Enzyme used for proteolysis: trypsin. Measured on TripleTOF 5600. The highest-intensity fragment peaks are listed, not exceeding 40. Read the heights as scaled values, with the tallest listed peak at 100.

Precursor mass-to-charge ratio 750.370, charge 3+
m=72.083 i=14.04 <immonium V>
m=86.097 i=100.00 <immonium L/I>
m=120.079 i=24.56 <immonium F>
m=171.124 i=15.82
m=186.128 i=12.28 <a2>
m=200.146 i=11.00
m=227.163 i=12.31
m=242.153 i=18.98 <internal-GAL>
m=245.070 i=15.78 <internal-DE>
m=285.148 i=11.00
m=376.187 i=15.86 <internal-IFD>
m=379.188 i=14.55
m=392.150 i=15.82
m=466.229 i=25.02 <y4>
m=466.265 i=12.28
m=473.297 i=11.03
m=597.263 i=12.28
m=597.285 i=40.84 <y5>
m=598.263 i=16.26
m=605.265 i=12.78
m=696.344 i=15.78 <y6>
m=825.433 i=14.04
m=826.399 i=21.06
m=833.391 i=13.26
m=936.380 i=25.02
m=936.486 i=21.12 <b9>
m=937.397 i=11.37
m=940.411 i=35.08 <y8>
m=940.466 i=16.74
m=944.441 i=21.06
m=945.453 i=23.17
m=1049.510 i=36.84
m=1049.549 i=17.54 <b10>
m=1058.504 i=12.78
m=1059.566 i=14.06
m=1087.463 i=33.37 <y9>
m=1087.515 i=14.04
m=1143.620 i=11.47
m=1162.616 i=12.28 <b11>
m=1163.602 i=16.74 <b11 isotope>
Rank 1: NVTNEHGALLIFDEVMSGFR
Assignment confidence: 90%
Molecular formula: C99H153N27O31S; Monoisotopic mass: 2248.0947 Da; Matched intensity: 52%; Backbone bonds with an ion: 7 of 19; Source protein: Glutamate-1-semialdehyde 2,1-aminomutase (hemL, A5VM65); Species: Limosilactobacillus reuteri; Observed mass: 2248.088 Da